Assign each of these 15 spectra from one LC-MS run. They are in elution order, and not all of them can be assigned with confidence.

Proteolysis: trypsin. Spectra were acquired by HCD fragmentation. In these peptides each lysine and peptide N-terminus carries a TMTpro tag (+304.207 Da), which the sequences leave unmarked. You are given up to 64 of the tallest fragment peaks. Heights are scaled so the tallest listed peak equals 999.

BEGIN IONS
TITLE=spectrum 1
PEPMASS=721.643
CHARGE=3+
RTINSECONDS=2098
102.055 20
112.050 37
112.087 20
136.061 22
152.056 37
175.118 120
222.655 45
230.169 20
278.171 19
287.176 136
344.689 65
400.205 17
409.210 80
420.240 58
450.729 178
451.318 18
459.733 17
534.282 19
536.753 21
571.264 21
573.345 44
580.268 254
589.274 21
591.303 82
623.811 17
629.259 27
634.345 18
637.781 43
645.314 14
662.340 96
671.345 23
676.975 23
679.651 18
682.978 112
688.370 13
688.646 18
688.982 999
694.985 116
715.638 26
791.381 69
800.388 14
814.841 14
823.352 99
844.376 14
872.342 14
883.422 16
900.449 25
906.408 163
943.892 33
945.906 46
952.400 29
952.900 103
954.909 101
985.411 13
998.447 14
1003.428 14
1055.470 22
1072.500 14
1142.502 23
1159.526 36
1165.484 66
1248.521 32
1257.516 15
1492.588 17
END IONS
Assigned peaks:
  175.118 y1
  222.655 y3²⁺
  573.345 y4
  287.176 y4²⁺
  688.370 y5
  344.689 y5²⁺
  409.210 y6²⁺
  1257.516 y10
  629.259 y10²⁺
  872.342 y15²⁺
  420.240 b1
  534.282 b2
  591.303 b3
  662.340 b4
  791.381 b5
  906.408 b6
  1165.484 b9
  278.171 y4-H2O²⁺
  671.345 y5-NH3
  800.388 y6-NH3
  400.205 y6-H2O²⁺
  900.449 y7-H3PO4
  450.729 y7-H3PO4²⁺
  1072.500 y9-H3PO4
  536.753 y9-H3PO4²⁺
  1159.526 y10-H3PO4
  580.268 y10-H3PO4²⁺
  637.781 y11-H3PO4²⁺
  823.352 y15-H3PO4²⁺
  645.314 b4-NH3
  1248.521 b10-H3PO4
  1492.588 b12-H3PO4
  945.906 b15-H3PO4²⁺
  634.345 a4
  688.982 parent-H3PO4³⁺
  715.638 parent-H2O³⁺
  102.055 imm E
  112.087 imm R-NH3
Putative peptide: DNGAEDSGDT(+79.97)EDELRR
Confidence: 0.98
Bonds covered: 12 of 15; Order taken from the database: S7-D9, L14-R15

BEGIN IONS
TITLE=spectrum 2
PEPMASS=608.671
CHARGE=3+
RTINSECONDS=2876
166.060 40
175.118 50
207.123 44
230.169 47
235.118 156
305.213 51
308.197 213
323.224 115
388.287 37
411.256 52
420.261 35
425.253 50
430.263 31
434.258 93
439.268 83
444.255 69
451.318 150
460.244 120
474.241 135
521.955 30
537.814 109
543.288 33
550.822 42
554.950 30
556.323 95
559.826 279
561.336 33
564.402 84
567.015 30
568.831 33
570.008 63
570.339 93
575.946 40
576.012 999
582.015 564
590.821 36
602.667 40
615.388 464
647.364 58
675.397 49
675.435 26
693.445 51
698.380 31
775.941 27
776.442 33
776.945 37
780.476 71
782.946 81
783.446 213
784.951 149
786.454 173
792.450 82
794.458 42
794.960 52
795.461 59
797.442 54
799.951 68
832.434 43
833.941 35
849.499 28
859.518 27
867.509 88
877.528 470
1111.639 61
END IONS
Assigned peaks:
  451.318 y1
  564.402 y2
  693.445 y3
  780.476 y4
  877.528 y5
  439.268 y5²⁺
  1111.639 y7
  556.323 y7²⁺
  474.241 b5²⁺
  675.435 y3-H2O
  859.518 y5-H2O
  430.263 y5-H2O²⁺
  615.388 b3-H3PO4
  308.197 b3-H3PO4²⁺
  849.499 b5-H3PO4
  425.253 b5-H3PO4²⁺
  576.012 parent-H3PO4³⁺
  602.667 parent-H2O³⁺
  207.123 internal-PH-CO
  235.118 internal-PH
  305.213 intact tag
Putative peptide: RAT(+79.97)PHPSELK
Confidence: 0.98
Bonds covered: 6 of 9; Order taken from the database: R1-T3, P4-H5

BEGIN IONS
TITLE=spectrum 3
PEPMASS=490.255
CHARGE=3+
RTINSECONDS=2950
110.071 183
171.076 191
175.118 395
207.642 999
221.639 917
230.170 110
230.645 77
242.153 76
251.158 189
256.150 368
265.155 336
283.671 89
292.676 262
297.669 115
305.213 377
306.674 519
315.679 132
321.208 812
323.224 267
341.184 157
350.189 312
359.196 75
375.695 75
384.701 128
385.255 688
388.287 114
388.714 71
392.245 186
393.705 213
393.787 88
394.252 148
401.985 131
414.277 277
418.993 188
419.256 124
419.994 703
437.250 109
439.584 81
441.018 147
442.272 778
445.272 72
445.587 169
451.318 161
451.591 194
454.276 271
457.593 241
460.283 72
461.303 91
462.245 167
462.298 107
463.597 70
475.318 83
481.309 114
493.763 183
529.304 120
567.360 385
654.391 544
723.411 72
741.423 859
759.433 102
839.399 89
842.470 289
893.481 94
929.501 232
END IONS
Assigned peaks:
  175.118 y1
  385.255 y3
  839.399 y7
  442.272 b1
  221.639 b1²⁺
  529.304 b2
  265.155 b2²⁺
  315.679 b3²⁺
  359.196 b4²⁺
  454.276 y4-H3PO4
  567.360 y5-H3PO4
  654.391 y6-H3PO4
  741.423 y7-H3PO4
  842.470 y8-H3PO4
  929.501 y9-H3PO4
  256.150 b2-H2O²⁺
  306.674 b3-H2O²⁺
  350.189 b4-H2O²⁺
  393.705 b5-H2O²⁺
  493.763 b7-H3PO4²⁺
  414.277 a1
  457.593 parent-H3PO4³⁺
  110.071 imm H
  305.213 intact tag
Putative peptide: HSTSSLS(+79.97)PLR
Confidence: 0.98
Bonds covered: 6 of 9; Order taken from the database: S5-S7, P8-L9

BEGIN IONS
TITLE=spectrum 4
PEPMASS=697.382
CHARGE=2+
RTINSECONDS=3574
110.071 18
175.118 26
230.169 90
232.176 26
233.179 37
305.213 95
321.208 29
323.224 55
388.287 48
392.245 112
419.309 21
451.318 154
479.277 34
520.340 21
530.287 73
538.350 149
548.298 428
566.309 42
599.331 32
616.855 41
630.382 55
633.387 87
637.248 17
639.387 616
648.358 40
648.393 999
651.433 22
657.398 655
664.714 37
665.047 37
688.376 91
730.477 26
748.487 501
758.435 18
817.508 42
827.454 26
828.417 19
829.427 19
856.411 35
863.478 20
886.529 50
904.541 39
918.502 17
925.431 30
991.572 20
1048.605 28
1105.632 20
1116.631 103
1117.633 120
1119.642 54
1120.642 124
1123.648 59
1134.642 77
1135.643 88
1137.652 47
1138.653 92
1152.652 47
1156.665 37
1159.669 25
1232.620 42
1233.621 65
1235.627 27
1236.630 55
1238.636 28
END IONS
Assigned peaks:
  451.318 y1
  538.350 y2
  651.433 y3
  748.487 y4
  392.245 b1
  479.277 b2
  856.411 b5
  520.340 y2-H2O
  730.477 y4-H2O
  817.508 y5-H3PO4
  904.541 y6-H3PO4
  548.298 b3-H3PO4
  758.435 b5-H3PO4
  925.431 b6-H2O
  828.417 a5
  648.393 parent-H3PO4²⁺
  688.376 parent-H2O²⁺
  305.213 intact tag
  829.427 a5 M+1
Putative peptide: SSS(+79.97)PLSK
Confidence: 0.50
Other contenders: SSS(+79.97)PISK, 0.50
The sequence fits with Ile and with Leu.

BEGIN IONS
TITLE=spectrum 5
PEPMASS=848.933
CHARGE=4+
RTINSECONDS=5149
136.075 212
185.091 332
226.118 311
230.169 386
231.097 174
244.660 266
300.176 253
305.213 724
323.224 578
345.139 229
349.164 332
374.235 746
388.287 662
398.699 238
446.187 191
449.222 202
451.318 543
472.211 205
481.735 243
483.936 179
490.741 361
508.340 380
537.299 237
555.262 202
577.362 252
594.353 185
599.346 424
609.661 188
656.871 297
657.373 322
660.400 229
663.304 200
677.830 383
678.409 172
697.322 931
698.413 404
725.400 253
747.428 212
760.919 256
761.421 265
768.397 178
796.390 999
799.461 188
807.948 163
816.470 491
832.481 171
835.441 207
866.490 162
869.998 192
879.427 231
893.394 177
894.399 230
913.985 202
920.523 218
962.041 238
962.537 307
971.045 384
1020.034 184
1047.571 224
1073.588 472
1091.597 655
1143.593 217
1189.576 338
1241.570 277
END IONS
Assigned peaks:
  451.318 y1
  508.340 y2
  1189.576 y8
  1020.034 y13²⁺
  472.211 b1
  697.322 b3
  796.390 b4
  1241.570 b8
  577.362 y3-H3PO4
  678.409 y4-H3PO4
  866.490 y6-H3PO4
  1091.597 y8-H3PO4
  869.998 y11-H3PO4²⁺
  920.523 y12-H3PO4²⁺
  971.045 y13-H3PO4²⁺
  599.346 b3-H3PO4
  698.413 b4-H3PO4
  799.461 b5-H3PO4
  879.427 b5-H2O
  1143.593 b8-H3PO4
  768.397 a4
  345.139 internal-TEN
  446.187 internal-TTEN
  305.213 intact tag
Putative peptide: S(+79.97)PQVTTENITTNTKPQTSTS(+79.97)GK
Confidence: 0.90
Other contenders: S(+79.97)PQVTTENITTNTKPQTST(+79.97)SGK, 0.05
The site of the modification is ambiguous.
Bonds covered: 8 of 21; Order taken from the database: P2-Q3, T5-N8, T10-K14, P15-S20

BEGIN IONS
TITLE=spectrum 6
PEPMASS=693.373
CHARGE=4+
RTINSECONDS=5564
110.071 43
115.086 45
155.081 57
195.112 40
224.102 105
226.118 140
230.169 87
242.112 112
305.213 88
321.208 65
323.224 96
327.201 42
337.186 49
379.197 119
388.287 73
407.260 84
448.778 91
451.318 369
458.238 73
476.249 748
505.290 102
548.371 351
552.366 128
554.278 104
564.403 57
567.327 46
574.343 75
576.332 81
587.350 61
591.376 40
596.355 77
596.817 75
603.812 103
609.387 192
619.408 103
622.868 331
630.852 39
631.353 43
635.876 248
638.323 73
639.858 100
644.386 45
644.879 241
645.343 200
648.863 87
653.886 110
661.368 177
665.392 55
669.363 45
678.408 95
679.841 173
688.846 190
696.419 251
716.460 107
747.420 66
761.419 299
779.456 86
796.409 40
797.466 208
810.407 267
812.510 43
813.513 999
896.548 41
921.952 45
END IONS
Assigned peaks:
  451.318 y1
  552.366 y2
  609.387 y3
  696.419 y4
  797.466 y5
  576.332 y9²⁺
  554.278 b7²⁺
  603.812 b8²⁺
  810.407 b12²⁺
  591.376 y3-H2O
  678.408 y4-H2O
  779.456 y5-H2O
  567.327 y9-H2O²⁺
  631.353 y10-H2O²⁺
  505.290 b7-H3PO4²⁺
  638.323 b9-H2O²⁺
  648.863 b10-H3PO4²⁺
  688.846 b10-H2O²⁺
  761.419 b12-H3PO4²⁺
  921.952 b15-H2O²⁺
  224.102 internal-PGS-H2O
  242.112 internal-PGS
  305.213 intact tag
Putative peptide: RPLS(+79.97)GPDVSTPQPGSLTSGTK
Confidence: 0.80
Other contenders: other, 0.20

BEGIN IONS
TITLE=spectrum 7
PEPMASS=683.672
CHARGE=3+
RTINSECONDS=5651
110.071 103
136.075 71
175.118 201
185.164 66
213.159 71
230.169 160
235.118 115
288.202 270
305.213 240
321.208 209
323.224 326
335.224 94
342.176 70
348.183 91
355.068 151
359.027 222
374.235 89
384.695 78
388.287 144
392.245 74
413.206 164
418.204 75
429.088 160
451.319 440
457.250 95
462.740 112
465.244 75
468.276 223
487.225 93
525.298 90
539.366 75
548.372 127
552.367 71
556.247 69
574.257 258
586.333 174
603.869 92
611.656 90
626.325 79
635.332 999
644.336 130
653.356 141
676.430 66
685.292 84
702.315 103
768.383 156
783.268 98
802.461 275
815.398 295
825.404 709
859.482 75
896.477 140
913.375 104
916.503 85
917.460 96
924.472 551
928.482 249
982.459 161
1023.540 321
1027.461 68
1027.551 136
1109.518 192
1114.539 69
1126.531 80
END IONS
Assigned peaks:
  175.118 y1
  418.204 y3
  913.375 y7
  468.276 b1
  525.298 b2
  653.356 b3
  768.383 b4
  825.404 b5
  924.472 b6
  1023.540 b7
  487.225 y4-H3PO4
  574.257 y5-H3PO4
  702.315 y6-H3PO4
  783.268 y6-NH3
  815.398 y7-H3PO4
  928.482 y8-H3PO4
  1027.551 y9-H3PO4
  896.477 a6
  136.075 imm Y
  305.213 intact tag
Putative peptide: YGQDGVVILQSS(+79.97)QDR
Confidence: 0.90
Other contenders: YGQDGVVILQS(+79.97)SQDR, 0.05
The site of the modification is ambiguous.
Bonds covered: 10 of 14; Order taken from the database: L9-S12, Q13-D14

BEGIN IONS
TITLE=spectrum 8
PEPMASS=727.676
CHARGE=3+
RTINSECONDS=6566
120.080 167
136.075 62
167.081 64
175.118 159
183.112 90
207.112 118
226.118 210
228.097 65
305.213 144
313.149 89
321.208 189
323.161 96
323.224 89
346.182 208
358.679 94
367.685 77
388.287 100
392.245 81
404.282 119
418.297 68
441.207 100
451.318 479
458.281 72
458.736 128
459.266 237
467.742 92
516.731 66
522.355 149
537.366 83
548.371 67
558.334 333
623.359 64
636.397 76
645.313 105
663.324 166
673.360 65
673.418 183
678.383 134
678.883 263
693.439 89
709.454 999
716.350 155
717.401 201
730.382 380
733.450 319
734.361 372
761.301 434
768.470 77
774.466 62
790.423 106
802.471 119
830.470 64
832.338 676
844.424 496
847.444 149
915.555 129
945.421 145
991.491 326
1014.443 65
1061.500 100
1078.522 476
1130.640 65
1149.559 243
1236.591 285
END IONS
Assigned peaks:
  175.118 y1
  346.182 y3
  459.266 y4
  558.334 y5
  673.360 y6
  730.382 y7
  844.424 y8
  991.491 y9
  1078.522 y10
  1149.559 y11
  1236.591 y12
  392.245 b1
  761.301 b4
  832.338 b5
  945.421 b6
  1061.500 y10-NH3
  663.324 b4-H3PO4
  734.361 b5-H3PO4
  847.444 b6-H3PO4
  1014.443 b7-H2O
  120.080 imm F
  305.213 intact tag
Putative peptide: SS(+79.97)SDALSASFNGDVLGNR
Confidence: 0.65
Other contenders: SSS(+79.97)DALSASFNGDVLGNR, 0.35
The site of the modification is ambiguous.

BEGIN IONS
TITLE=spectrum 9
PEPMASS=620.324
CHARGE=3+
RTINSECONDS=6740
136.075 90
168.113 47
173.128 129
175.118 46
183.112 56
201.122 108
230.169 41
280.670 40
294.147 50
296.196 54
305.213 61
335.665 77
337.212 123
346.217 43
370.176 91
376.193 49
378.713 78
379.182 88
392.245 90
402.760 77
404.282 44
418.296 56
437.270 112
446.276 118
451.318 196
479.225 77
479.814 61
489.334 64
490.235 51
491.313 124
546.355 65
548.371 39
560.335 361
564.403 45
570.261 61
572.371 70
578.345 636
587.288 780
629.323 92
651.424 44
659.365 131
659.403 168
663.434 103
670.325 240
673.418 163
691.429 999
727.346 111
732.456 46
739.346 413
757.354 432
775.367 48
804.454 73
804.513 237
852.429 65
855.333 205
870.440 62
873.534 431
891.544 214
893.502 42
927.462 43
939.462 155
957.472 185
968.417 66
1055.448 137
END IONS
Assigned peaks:
  175.118 y1
  376.193 y3
  490.235 y4
  587.288 y5
  294.147 y5²⁺
  855.333 y7
  968.417 y8
  1055.448 y9
  392.245 b1
  491.313 b2
  578.345 b3
  691.429 b4
  804.513 b5
  891.544 b6
  570.261 y5-NH3
  670.325 y6-H3PO4
  335.665 y6-H3PO4²⁺
  757.354 y7-H3PO4
  379.182 y7-H3PO4²⁺
  870.440 y8-H3PO4
  957.472 y9-H3PO4
  560.335 b3-H2O
  673.418 b4-H2O
  873.534 b6-H2O
  663.434 a4
  173.128 internal-SL-CO
  183.112 internal-SL-H2O
  201.122 internal-SL
  305.213 intact tag
Putative peptide: SVSLLSLST(+79.97)PNSNR
Confidence: 0.99
Bonds covered: 11 of 13; Order taken from the database: S8-T9, S12-N13

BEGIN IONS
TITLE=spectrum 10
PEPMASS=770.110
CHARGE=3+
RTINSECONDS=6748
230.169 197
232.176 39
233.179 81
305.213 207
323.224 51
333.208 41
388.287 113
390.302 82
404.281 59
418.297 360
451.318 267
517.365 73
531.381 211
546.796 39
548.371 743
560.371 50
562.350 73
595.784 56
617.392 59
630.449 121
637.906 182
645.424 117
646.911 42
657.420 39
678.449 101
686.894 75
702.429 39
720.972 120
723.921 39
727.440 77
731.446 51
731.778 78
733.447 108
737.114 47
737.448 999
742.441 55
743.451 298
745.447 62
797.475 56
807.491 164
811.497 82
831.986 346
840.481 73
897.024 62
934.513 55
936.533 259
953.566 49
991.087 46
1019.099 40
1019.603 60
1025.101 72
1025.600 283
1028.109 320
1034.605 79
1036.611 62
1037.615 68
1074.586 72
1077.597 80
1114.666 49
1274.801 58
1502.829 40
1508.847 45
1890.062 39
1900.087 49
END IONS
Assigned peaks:
  451.318 y1
  548.371 y2
  686.894 y6²⁺
  418.297 b1
  531.381 b2
  678.449 b3
  807.491 b4
  936.533 b5
  733.447 b7²⁺
  797.475 b8²⁺
  617.392 y3-H3PO4
  745.447 y4-H3PO4
  1274.801 y6-H3PO4
  637.906 y6-H3PO4²⁺
  702.429 y7-H3PO4²⁺
  840.481 y9-H3PO4²⁺
  897.024 y10-H3PO4²⁺
  831.986 b9-H3PO4²⁺
  390.302 a1
  737.448 parent-H3PO4³⁺
  305.213 intact tag
Putative peptide: LIFEEPKQS(+79.97)PK
Confidence: 0.99
Bonds covered: 9 of 10; Order taken from the database: P6-K7

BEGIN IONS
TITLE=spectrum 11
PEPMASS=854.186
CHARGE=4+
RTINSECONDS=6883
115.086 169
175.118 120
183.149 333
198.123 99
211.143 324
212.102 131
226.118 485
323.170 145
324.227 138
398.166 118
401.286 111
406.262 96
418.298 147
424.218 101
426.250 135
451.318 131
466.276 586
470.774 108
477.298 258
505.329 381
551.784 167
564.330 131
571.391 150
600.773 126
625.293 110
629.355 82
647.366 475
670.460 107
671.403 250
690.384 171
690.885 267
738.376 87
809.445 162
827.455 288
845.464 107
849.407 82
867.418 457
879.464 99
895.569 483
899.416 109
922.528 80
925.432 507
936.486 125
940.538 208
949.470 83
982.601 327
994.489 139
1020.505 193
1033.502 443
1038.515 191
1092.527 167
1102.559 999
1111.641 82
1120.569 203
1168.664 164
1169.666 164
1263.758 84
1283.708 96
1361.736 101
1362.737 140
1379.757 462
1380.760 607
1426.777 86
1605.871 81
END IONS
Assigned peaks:
  175.118 y1
  401.286 y3
  571.391 y5
  670.460 y6
  895.569 y8
  982.601 y9
  1111.641 y10
  1168.664 y11
  1379.757 y13
  690.384 y13²⁺
  406.262 b1
  477.298 b2
  564.330 b3
  1362.737 y13-NH3
  647.366 b4-H3PO4
  845.464 b6-H3PO4
  925.432 b6-H2O
  323.170 internal-PPQ
  398.166 internal-PNGE
  424.218 internal-TPPQ
  690.885 y13²⁺ M+1
  1169.666 y11 M+1
  1380.760 y13 M+1
Putative peptide: TAST(+79.97)PTPPQTGGSLEPQPNGESPQVAVIIR
Confidence: 0.85
Other contenders: other, 0.15
Bonds covered: 12 of 29; Order taken from the database: T4-Q17, P18-N19, P23-Q24, A26-V27

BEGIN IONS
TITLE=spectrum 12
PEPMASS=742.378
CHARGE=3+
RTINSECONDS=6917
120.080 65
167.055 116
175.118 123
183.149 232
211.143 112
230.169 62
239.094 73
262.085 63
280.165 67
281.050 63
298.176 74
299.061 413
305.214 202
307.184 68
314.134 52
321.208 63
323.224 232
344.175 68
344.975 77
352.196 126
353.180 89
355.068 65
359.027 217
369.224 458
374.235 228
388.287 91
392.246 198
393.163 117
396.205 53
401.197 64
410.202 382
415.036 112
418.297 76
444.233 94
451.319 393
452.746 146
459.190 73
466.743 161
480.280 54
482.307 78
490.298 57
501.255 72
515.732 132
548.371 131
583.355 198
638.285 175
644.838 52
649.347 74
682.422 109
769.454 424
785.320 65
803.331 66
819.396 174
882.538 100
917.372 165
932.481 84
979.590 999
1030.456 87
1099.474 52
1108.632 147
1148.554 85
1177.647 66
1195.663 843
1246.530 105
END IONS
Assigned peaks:
  175.118 y1
  369.224 y3
  482.307 y4
  583.355 y5
  682.422 y6
  769.454 y7
  882.538 y8
  979.590 y9
  490.298 y9²⁺
  1108.632 y10
  1195.663 y11
  803.331 b4
  917.372 b5
  1030.456 b6
  1246.530 b8
  352.196 y3-NH3
  1177.647 y11-H2O
  638.285 b3-H2O
  785.320 b4-H2O
  819.396 b5-H3PO4
  932.481 b6-H3PO4
  1099.474 b7-H2O
  1148.554 b8-H3PO4
  183.149 internal-PI-CO
  211.143 internal-PI
  262.085 internal-M(+15.99)N
  280.165 internal-PIS-H2O
  298.176 internal-PIS
  314.134 internal-SEP
  305.214 intact tag
Putative peptide: S(+79.97)PSM(+15.99)NISEPISVTLPPR
Confidence: 0.85
Other contenders: SPS(+79.97)M(+15.99)NISEPISVTLPPR, 0.10
The site of the modification is ambiguous.
Bonds covered: 12 of 16; Order taken from the database: S1-M4

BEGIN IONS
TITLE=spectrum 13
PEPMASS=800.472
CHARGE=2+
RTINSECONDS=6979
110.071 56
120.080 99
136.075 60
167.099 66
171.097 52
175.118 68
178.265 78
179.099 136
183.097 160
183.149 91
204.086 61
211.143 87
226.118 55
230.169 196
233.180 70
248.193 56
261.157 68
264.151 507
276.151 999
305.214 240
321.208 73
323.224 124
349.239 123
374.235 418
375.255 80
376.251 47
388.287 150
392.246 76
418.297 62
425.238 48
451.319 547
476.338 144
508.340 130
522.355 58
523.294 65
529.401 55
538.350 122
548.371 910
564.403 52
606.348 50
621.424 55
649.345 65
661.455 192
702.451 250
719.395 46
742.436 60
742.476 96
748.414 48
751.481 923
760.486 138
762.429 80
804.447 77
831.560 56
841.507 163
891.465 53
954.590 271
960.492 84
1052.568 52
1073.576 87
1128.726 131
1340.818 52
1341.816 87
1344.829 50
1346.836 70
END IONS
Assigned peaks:
  451.319 y1
  548.371 y2
  661.455 y3
  1128.726 y8
  1052.568 b7
  742.436 b5-H3PO4
  841.507 b6-H3PO4
  954.590 b7-H3PO4
  751.481 parent-H3PO4²⁺
  305.214 intact tag
Putative peptide: S(+79.97)PASLVLPK
Confidence: 0.95
Bonds covered: 4 of 8; Order taken from the database: P2-V6

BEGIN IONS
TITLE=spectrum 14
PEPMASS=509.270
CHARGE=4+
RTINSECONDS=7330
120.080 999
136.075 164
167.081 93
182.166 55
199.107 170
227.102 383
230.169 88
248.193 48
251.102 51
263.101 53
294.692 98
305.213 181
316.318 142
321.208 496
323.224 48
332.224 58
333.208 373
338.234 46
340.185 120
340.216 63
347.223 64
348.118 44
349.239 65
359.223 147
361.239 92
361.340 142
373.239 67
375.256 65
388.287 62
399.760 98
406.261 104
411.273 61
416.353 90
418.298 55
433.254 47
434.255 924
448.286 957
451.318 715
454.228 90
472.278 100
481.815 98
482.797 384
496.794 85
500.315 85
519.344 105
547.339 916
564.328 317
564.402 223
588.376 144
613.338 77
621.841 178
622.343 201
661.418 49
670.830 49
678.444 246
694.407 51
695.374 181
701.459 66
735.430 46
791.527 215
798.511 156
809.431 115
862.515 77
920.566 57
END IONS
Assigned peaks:
  451.318 y1
  588.376 y2
  294.692 y2²⁺
  701.459 y3
  798.511 y4
  399.760 y4²⁺
  448.286 y5²⁺
  670.830 y8²⁺
  434.255 b1
  547.339 b2
  694.407 b3
  809.431 b4
  482.797 y6-H3PO4²⁺
  564.328 y7-H3PO4²⁺
  621.841 y8-H3PO4²⁺
  695.374 y9-H3PO4²⁺
  406.261 a1
  519.344 a2
  263.101 internal-FD
  120.080 imm F
  136.075 imm Y
  305.213 intact tag
  622.343 y8-H3PO4²⁺ M+1
Putative peptide: ELFDYS(+79.97)PPLHK
Confidence: 0.99
Bonds covered: 9 of 10; Order taken from the database: Y5-S6

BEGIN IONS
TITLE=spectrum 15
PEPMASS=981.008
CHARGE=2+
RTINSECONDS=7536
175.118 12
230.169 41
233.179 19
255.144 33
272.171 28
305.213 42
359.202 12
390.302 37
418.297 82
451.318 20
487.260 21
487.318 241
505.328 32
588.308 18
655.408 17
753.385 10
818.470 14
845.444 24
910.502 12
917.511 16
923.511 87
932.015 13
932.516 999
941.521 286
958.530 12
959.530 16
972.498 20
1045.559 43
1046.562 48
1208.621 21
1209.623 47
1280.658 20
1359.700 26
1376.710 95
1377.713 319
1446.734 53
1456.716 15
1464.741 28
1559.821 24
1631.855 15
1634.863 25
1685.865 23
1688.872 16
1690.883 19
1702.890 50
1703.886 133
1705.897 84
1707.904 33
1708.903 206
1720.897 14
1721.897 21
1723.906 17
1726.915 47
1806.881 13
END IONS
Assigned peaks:
  175.118 y1
  272.171 y2
  359.202 y3
  487.260 y5
  588.308 y6
  845.444 y9
  958.530 y10
  1045.559 y11
  1208.621 y12
  1376.710 y14
  418.297 b1
  753.385 b4
  255.144 y2-NH3
  487.318 b2-H3PO4
  655.408 b4-H3PO4
  818.470 b5-H3PO4
  390.302 a1
  932.015 parent-H3PO4²⁺
  972.498 parent-NH3²⁺
  305.213 intact tag
  1046.562 y11 M+1
Putative peptide: LS(+79.97)PAYSLGSLTGASPR
Confidence: 0.99
Bonds covered: 11 of 15; Order taken from the database: P3-A4, G8-L10, G12-A13